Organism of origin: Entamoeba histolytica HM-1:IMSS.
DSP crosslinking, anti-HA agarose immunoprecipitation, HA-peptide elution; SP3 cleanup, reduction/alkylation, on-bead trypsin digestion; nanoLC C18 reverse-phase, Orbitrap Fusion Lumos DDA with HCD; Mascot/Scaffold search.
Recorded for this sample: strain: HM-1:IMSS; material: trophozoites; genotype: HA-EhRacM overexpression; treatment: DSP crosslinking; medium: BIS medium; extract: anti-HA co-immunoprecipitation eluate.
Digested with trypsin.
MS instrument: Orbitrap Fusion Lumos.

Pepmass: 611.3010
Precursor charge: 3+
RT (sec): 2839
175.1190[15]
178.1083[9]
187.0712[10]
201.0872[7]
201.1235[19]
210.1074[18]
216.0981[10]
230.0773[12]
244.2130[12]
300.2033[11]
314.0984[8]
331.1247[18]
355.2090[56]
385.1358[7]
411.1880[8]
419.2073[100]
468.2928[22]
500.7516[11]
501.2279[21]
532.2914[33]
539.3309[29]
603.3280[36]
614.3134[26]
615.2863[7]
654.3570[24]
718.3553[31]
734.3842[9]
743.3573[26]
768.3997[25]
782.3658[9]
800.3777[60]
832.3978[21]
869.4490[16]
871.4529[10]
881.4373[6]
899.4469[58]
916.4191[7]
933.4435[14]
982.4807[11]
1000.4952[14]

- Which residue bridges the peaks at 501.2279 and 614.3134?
  It works out to 113.0855, which fits leucine or isoleucine (L/I) (residue mass 113.0841).

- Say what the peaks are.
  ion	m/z
y1	175.1190
y3	419.2073
y3^2	210.1074
y4	532.2914
y5	603.3280
y6	718.3553
y7	832.3978
y8	933.4435
b5	501.2279
b6	614.3134
b7	743.3573
b8	800.3777
b9	899.4469
b10	1000.4952
b10^2	500.7516
b12^2	615.2863
y3-CH4SO	355.2090
y3-CH4SO^2	178.1083
y4-CH4SO	468.2928
y5-CH4SO	539.3309
y6-CH4SO	654.3570
y7-CH4SO	768.3997
y8-CH4SO	869.4490
y8-NH3	916.4191
b8-H2O	782.3658
b9-H2O	881.4373
b10-H2O	982.4807
a9	871.4529
int(GE)	187.0712
int(VT)	201.1235
int(TN)	216.0981
int(ND)	230.0773
int(TND)	331.1247

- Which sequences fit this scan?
  * KGEGEIEGVTNDALPM[+15.9949]R [99%]

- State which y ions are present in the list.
  y1, y3, y4, y5, y6, y7 and y8.

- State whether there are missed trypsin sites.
  Missed after K1; count 1.

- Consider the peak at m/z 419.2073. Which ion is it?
  m/z 419.2073 = y3; the last 3 residues (PMR), charge 1+.

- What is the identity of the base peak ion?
  m/z 419.2073: y3, the last 3 residues (PMR), charge 1+.